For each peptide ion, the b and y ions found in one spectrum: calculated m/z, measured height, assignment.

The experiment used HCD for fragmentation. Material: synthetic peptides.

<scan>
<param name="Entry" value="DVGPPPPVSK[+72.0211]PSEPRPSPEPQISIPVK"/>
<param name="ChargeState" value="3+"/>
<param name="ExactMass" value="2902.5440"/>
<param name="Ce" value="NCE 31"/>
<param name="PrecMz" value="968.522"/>
<masses>147.113 215.103 246.181 272.124 343.234 369.177 456.318 466.230 543.350 563.282 615.822 656.434 772.943 855.446 881.545 929.507 947.489 1029.565 1046.552 1073.081 1122.615 1124.566 1143.604 1171.142 1219.668 1224.624 1268.194 1345.232 1456.732</masses>
<heights>41 12 4 27 88 30 4 23 5 5 2 6 10 2 13 20 19 3 3 17 7 3 2 40 72 6 100 7 1</heights>
<annotation>"y1" "b2" "y2" "b3" "y3" "b4" "y4" "b5" "y5" "b6" "b12 2+" "y6" "y14 2+" "b16 2+" "y8" "y17 2+" "b18 2+" "y18 2+" "b10" "y19 2+" "y20 2+" "b21 2+" "b11" "y21 2+" "y22 2+" "b23 2+" "y23 2+" "y25 2+" "b14"</annotation>
</scan>

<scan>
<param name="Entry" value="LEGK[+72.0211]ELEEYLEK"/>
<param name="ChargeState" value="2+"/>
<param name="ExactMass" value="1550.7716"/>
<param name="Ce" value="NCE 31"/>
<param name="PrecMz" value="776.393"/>
<masses>147.113 243.134 276.155 300.155 389.239 500.271 552.303 626.819 629.314 655.330 681.345 742.398 810.388 871.441 923.472 1000.483 1052.515 1163.547 1252.631 1276.631 1309.652 1438.695</masses>
<heights>45 100 42 20 42 21 47 6 15 7 28 4 66 7 71 1 89 6 9 1 80 4</heights>
<annotation>"y1" "b2" "y2" "b3" "y3" "b4" "y4" "y9 2+" "b5" "y10 2+" "y5" "b6" "y6" "b7" "y7" "b8" "y8" "b9" "y9" "b10" "y10" "y11"</annotation>
</scan>

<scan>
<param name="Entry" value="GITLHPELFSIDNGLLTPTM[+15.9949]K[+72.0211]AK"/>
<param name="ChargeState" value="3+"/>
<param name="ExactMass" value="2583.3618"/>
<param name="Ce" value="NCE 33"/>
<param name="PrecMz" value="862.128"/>
<masses>147.113 171.113 218.150 382.205 522.303 745.400 747.883 748.399 763.402 804.425 862.450 864.450 977.534 1147.639 1494.759</masses>
<heights>44 9 44 5 5 6 6 12 23 17 100 14 9 7 7</heights>
<annotation>"y1" "b2" "y2" "y6 2+" "b5" "y13 2+" "b14 2+" "b7" "y6" "b15 2+" "y15 2+" "y7" "y8" "y10" "b14"</annotation>
</scan>

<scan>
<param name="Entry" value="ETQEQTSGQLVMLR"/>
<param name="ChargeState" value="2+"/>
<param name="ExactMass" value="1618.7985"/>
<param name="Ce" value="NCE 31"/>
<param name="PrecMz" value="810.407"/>
<masses>175.119 231.098 288.203 359.156 419.243 488.199 518.312 566.811 616.257 631.396 695.361 717.305 759.455 816.476 903.508 989.417 1004.556 1102.501 1132.614 1261.657 1389.715</masses>
<heights>36 6 33 17 55 13 32 1 3 21 5 1 11 43 63 1 100 2 47 38 4</heights>
<annotation>"y1" "b2" "y2" "b3" "y3" "b4" "y4" "y10 2+" "b5" "y5" "y12 2+" "b6" "y6" "y7" "y8" "b9" "y9" "b10" "y10" "y11" "y12"</annotation>
</scan>